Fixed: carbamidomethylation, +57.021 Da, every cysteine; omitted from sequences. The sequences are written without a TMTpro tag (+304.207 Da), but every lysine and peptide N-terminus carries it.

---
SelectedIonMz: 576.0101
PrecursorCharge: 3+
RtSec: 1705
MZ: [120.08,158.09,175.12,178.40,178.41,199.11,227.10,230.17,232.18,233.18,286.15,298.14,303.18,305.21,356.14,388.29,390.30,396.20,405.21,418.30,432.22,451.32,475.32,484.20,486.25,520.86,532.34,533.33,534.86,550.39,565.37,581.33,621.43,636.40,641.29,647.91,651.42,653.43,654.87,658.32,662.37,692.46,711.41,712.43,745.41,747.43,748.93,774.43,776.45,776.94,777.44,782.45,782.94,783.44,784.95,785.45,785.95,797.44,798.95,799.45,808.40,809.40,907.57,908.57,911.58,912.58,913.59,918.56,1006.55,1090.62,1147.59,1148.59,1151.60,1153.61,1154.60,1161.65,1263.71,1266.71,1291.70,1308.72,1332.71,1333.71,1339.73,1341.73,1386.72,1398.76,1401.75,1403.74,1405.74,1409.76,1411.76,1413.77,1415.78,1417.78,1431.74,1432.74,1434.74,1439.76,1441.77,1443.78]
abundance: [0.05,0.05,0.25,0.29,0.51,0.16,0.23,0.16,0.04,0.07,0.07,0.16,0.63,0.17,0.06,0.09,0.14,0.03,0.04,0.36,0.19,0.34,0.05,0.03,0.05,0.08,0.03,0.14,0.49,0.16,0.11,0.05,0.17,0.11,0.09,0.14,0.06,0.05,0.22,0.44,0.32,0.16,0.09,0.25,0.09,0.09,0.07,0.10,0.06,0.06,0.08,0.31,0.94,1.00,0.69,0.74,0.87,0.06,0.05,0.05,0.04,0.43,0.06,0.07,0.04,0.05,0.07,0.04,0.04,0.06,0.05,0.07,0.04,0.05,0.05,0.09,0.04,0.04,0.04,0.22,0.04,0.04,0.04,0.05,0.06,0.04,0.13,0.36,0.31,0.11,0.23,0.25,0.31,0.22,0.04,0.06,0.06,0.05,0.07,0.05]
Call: IFAKPEEQR
Match confidence: near certain
Calculated monoisotopic mass: 1725.0070 Da
Matched intensity: 27%
Bond coverage: 7 of 8
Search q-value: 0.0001
Assigned peaks:
120.08 → F immonium
158.09 → y1-NH3
175.12 → y1
286.15 → y2-NH3
303.18 → y2
305.21 → tag ion
356.14 → int(PEE)
390.30 → a1
418.30 → b1
432.22 → y3
484.20 → int(PEEQ)
534.86 → b4^2
565.37 → b2
581.33 → y7^2
636.40 → b3
641.29 → y5-NH3
647.91 → b6^2
651.42 → int(FAK)
654.87 → y8^2
658.32 → y5
712.43 → b7^2
776.45 → b8^2
1090.62 → y6
1161.65 → y7
1291.70 → y8-NH3
1308.72 → y8

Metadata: This sample is of Homo sapiens origin. enzyme=trypsin. Precursors were fragmented using HCD; instrument: Orbitrap Fusion Lumos.